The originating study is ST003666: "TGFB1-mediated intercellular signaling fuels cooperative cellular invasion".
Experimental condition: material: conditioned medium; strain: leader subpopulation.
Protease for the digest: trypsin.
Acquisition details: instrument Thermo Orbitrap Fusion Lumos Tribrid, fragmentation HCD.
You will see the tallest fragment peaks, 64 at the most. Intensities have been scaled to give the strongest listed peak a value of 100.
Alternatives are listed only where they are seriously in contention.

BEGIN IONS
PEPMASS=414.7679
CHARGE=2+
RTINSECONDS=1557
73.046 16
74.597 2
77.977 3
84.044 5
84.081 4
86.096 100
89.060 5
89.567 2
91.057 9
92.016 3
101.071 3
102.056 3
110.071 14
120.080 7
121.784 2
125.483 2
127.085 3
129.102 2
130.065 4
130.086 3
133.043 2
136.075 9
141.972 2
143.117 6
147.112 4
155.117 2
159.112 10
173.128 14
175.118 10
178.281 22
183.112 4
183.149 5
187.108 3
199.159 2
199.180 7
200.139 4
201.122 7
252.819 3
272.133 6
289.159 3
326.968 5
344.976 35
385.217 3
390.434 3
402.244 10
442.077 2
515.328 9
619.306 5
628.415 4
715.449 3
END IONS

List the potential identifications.
1. LSLILNR (confidence 99%)

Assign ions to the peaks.
86.096  L/I immonium
173.128  a2+
175.118  y1+
183.112  b2-H2O+
201.122  b2+
272.133  y2-NH3+
289.159  y2+
385.217  y3-NH3+
402.244  y3+
515.328  y4+
628.415  y5+
715.449  y6+

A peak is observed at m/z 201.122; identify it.
m/z 201.122 = b2+; the first 2 residues (LS), charge 1+.